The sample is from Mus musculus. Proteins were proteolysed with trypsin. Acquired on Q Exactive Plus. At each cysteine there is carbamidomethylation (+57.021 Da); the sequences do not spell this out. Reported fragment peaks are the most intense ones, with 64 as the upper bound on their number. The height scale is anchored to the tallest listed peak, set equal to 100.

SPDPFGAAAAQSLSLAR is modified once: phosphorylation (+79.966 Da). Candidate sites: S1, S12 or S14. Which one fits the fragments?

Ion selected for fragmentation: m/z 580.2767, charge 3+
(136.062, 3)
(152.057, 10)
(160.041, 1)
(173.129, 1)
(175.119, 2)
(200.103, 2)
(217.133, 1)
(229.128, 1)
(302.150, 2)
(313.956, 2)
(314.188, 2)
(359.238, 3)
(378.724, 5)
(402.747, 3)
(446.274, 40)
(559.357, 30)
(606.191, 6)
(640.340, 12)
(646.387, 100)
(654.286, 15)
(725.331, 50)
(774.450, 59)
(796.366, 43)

The site that agrees with y6 at 646.387 and y7 at 774.450 is S1 and not S12. ion(s): y4 at 446.274, y6 at 646.387 and y7 at 774.450 | fits: S1 | does not fit: S14. The site is S1: S[Phospho]PDPFGAAAAQSLSLAR.

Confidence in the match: firm
Annotated peaks: y6 = 646.387, y7 = 774.450, b8-H3PO4 = 725.331, b9-H3PO4 = 796.366, y4 = 446.274, y5 = 559.357, b7-H3PO4 = 654.286, b5-H2O = 606.191, y7-H2O^2 = 378.724, y3 = 359.238, int(PFG) = 302.150, y1 = 175.119, int(AQ) = 200.103, y2-NH3 = 229.128